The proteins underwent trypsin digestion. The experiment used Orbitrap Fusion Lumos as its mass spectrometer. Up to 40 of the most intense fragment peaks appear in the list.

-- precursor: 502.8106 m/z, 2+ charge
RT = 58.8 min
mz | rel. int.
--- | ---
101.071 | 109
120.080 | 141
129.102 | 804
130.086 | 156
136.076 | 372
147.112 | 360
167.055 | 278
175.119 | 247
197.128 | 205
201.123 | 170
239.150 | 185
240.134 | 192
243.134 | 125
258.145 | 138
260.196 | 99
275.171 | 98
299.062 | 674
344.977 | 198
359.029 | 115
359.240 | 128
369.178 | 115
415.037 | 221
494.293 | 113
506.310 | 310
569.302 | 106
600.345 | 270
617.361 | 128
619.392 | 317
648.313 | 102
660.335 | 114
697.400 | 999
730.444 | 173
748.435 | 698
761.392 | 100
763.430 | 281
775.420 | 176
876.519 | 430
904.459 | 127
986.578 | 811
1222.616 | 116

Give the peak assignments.
147.112: y(1), 275.171: y(2), 763.430: y(6), 876.519: y(7), 617.361: b(5), 730.444: b(6), 129.102: y(1)-H2O, 130.086: y(1)-NH3, 258.145: y(2)-NH3, 600.345: b(5)-NH3, 494.293: precursor-NH3++, 101.071: immonium Q, 120.080: immonium F

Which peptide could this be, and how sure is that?
  KLEVFLQK 99%
Likely interfering peptide: QKELFALR (2+, m/z 502.80): 175.119: y(1), 359.240: y(3), 506.310: y(4), 619.392: y(5), 748.435: y(6)